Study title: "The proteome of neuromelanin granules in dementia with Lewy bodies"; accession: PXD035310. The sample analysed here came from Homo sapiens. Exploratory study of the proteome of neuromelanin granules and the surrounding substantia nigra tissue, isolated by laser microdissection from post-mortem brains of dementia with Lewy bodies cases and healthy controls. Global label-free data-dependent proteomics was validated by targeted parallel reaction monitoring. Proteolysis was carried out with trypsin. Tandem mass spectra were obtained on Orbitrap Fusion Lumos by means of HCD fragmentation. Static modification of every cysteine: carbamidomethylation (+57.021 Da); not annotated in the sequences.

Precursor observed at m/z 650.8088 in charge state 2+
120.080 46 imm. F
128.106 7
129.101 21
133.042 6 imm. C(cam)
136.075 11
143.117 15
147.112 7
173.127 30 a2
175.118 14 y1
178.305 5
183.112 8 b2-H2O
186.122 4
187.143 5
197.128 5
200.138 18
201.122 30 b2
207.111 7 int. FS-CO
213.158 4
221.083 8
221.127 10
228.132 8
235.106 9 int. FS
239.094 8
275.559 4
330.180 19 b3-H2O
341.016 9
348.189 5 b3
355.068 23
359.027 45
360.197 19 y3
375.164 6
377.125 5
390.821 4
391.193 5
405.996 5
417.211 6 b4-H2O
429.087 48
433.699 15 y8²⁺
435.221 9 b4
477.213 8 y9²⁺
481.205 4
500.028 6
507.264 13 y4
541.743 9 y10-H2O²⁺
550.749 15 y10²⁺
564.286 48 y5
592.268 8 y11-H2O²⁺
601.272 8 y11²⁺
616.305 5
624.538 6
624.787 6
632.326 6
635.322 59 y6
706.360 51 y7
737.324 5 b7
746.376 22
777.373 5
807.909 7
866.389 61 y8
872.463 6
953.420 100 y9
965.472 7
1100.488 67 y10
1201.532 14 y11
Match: VTFSCAAGFGQR - 99%
Mods: only the fixed ones; Formula: C56H85N17O17S; Monoisotopic mass: 1299.6030 Da; Backbone bonds with an ion: 10 of 11; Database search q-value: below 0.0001; Protein: Dynactin subunit 1 (DCTN1, Q14203); Protein positions: 1248-1259; Organism: Homo sapiens; Measured neutral mass: 1299.603 Da; Residues whose order the peaks leave open: G10-Q11